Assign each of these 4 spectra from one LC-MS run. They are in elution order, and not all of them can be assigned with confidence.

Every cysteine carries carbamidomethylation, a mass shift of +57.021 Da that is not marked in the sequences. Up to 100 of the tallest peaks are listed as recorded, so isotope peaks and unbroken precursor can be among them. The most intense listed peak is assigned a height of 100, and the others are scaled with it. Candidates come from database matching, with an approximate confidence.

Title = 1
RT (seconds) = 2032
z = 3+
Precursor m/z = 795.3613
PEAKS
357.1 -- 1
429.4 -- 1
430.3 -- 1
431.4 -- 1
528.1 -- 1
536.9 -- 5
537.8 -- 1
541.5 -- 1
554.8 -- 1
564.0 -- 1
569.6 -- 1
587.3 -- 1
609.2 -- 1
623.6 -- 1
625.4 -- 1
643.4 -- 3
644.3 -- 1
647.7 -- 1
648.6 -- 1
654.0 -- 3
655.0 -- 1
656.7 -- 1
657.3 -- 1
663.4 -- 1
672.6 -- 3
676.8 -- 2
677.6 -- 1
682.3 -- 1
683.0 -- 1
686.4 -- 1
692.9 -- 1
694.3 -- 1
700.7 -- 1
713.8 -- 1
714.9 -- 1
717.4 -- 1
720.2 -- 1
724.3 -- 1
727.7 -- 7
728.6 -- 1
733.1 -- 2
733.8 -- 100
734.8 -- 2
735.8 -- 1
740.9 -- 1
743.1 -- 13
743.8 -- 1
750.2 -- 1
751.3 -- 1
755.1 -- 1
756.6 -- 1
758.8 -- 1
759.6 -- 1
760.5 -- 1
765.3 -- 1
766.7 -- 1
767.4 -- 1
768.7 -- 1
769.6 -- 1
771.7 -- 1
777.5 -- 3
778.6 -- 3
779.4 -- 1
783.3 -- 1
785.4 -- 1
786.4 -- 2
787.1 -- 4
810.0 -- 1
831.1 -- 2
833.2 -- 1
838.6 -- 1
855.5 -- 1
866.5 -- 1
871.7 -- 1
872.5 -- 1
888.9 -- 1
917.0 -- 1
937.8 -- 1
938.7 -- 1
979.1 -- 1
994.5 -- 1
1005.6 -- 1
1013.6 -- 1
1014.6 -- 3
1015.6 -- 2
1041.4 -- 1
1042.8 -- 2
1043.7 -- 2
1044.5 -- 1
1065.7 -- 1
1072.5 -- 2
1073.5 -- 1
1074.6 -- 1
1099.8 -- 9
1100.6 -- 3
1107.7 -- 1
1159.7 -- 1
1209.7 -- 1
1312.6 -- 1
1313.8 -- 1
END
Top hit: GEP[Oxidation]GPGGRP[Oxidation]GFP[Oxidation]GTP[Oxidation]GMQGPQGER 30%; alternatively another sequence or form 70%
Ions assigned: y6 (643.4) | y10 (1072.5) | y10++ (536.9) | y13++ (672.6) | y20++ (1014.6) | y20+++ (676.8) | y22++ (1099.8) | y22+++ (733.8) | y6 iso1 (644.3) | y10 iso1 (1073.5)

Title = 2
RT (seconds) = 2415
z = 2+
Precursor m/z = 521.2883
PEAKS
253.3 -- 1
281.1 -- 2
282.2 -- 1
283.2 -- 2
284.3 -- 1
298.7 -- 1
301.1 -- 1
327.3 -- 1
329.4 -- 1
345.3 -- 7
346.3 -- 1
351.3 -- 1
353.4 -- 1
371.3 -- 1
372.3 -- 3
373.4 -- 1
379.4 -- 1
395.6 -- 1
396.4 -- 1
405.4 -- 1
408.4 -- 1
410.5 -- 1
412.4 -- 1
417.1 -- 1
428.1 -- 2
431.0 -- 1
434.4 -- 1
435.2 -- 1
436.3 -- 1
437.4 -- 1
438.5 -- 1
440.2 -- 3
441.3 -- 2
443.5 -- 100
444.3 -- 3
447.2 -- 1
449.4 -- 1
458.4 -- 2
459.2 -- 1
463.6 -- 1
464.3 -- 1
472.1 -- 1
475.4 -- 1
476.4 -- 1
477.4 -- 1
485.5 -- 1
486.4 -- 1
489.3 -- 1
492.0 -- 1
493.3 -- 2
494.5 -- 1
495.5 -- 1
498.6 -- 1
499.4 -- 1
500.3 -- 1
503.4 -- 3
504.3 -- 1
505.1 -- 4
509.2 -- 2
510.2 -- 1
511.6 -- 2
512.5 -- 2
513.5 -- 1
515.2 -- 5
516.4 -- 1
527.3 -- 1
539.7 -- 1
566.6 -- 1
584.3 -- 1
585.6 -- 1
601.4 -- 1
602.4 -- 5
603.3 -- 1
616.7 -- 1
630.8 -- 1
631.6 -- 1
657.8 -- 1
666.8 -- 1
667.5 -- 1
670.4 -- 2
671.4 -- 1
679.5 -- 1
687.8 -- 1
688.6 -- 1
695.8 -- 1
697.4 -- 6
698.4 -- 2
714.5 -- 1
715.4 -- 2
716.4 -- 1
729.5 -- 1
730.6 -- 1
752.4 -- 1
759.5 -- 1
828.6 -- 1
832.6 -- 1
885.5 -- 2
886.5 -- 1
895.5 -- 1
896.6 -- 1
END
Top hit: GVP[Oxidation]GLSGLP[Oxidation]GR 75%; alternatively another sequence or form 25%
Ions assigned: y3 (345.3) | y4 (458.4) | y5 (515.2) | y6 (602.4) | y7 (715.4) | y9 (885.5) | y9++ (443.5) | parent-H2O++ (512.5) | y4 iso1 (459.2) | y5 iso1 (516.4) | y6 iso1 (603.3) | y7 iso1 (716.4) | y9 iso1 (886.5)

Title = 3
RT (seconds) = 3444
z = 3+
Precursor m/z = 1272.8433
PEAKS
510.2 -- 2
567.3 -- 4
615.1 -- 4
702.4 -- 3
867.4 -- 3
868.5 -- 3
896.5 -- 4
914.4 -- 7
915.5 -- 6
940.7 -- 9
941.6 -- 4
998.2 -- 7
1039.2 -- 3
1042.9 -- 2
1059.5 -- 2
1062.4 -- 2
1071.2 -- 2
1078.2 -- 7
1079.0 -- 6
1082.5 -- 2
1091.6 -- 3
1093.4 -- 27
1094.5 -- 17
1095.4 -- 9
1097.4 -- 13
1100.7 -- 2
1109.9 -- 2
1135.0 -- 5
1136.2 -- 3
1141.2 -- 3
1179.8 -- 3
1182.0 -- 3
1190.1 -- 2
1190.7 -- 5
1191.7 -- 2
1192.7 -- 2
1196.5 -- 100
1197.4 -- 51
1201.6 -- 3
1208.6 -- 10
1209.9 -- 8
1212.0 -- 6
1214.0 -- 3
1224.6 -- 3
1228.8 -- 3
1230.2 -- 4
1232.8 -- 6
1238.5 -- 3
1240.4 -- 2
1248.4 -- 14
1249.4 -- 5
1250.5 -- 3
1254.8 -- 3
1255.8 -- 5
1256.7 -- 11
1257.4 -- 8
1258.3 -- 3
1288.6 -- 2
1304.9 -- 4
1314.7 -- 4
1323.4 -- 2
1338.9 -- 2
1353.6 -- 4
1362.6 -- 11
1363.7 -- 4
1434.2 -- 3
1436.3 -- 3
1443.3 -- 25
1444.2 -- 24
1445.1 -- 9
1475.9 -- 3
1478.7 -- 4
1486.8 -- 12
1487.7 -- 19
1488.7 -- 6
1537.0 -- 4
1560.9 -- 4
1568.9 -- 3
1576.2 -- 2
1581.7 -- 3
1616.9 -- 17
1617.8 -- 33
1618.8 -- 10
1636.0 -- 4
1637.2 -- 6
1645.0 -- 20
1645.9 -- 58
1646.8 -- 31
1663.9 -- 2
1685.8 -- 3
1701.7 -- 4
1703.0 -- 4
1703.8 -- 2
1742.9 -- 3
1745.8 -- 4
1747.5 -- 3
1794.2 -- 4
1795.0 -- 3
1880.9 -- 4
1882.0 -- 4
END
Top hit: ETPSLGPYSPCVLCTCN[Deamidated]GHSETCDPETGVCDCR 80%; alternatively another sequence or form 20%
Ions assigned: y7 (867.4) | y9 (1093.4) | y16++ (940.7) | y22++ (1314.7) | y24++ (1443.3) | y25++ (1486.8) | y27++ (1616.9) | y28++ (1645.0) | y28+++ (1097.4) | y29++ (1701.7) | y31+++ (1196.5) | b12 (1288.6) | b24++ (1362.6) | b6-H2O (567.3) | b9-H2O (914.4) | y10 or y20++ (1208.6) | y9 iso1 (1094.5)

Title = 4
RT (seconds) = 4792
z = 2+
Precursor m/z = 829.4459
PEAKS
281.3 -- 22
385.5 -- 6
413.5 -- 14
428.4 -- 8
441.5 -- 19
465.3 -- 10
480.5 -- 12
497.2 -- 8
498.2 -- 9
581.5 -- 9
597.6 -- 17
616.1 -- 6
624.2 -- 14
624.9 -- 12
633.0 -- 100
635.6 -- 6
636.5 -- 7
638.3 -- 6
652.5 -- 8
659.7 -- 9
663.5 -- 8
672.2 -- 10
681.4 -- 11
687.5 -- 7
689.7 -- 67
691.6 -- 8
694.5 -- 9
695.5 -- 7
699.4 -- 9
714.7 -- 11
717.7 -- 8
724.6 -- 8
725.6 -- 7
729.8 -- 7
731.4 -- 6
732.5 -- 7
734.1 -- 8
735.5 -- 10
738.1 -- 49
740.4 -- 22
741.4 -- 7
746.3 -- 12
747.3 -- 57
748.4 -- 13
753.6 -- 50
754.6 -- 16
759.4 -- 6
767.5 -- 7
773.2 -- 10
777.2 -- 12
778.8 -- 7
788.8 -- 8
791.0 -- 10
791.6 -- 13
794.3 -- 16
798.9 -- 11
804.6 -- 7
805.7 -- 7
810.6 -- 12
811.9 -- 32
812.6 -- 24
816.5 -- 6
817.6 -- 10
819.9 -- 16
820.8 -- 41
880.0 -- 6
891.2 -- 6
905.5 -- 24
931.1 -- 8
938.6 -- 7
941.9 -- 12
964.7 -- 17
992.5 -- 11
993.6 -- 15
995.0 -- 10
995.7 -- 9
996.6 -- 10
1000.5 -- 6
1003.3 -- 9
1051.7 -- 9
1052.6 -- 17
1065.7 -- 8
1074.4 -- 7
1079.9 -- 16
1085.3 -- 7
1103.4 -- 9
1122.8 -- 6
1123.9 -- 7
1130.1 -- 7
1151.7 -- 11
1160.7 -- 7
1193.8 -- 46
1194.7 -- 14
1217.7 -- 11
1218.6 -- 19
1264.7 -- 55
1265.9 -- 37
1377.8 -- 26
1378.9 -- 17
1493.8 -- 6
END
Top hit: LTLLGGPTPNTGAALDF 99%
Formula: C75H120N18O24
Ions assigned: y2 (281.3) | y4 (465.3) | y7 (694.5) | y9 (905.5) | y11 (1103.4) | y12 (1160.7) | y13 (1217.7) | b4 (441.5) | b5 (498.2) | b7 (652.5) | b8 (753.6) | b10 (964.7) | b11 (1065.7) | b12 (1122.8) | b13 (1193.8) | b14 (1264.7) | b15 (1377.8) | b5-H2O (480.5) | b8-H2O (735.5) | a4 (413.5) | parent-H2O++ (820.8) | b8 iso1 (754.6) | b13 iso1 (1194.7) | b14 iso1 (1265.9) | b15 iso1 (1378.9)

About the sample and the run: The material is from Rattus norvegicus. For digestion, trypsin was used. Fragmentation was carried out by CID, with LTQ Orbitrap Velos as the instrument. Low-resolution MS/MS; allow 0.5 m/z on fragment masses.